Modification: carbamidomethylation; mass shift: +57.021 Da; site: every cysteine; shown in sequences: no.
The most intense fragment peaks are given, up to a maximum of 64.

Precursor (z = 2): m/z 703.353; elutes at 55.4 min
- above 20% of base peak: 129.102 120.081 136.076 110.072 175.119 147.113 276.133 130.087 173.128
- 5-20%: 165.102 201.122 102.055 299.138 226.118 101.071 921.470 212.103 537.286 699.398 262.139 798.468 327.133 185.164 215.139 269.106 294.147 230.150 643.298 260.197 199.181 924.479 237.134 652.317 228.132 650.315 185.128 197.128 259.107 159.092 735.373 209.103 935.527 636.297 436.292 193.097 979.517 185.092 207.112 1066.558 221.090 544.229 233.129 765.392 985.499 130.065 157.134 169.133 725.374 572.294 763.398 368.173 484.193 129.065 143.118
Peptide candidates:
#1 FQMHVLLNEM[+15.9949]K (prob. 99%)
Modifications: oxidation on M10
Formula: C62H100N16O17S2
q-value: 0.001
Protein: AMP deaminase 2 (AMPD2, Q01433)
Location: 332-342
Order not shown by the fragments: F1-Q2, M3-H4, L7-E9
What each peak is: 101.071 [imm. Q]; 102.055 [imm. E]; 110.072 [imm. H]; 120.081 [imm. F]; 129.102 [y1-H2O+]; 130.087 [y1-NH3+]; 147.113 [y1+]; 230.150 [y2-CH4SO+]; 259.107 [b2-NH3+]; 276.133 [b2+]; 294.147 [y2+]; 368.173 [internal-MHV]; 544.229 [b4+]; 643.298 [b5+]; 650.315 [y5+]; 699.398 [y6-CH4SO+]; 763.398 [y6+]; 798.468 [y7-CH4SO+]; 935.527 [y8-CH4SO+]

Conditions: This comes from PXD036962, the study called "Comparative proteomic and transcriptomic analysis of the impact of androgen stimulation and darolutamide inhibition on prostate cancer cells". Sampled organism(s): Homo sapiens. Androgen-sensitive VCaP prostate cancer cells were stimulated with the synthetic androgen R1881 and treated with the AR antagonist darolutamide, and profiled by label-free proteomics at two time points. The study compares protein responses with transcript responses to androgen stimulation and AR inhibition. Recorded for this sample: strain: VCaP; material: prostate cancer cell line. Digestion enzyme: trypsin. Acquisition: HCD on Q Exactive Plus.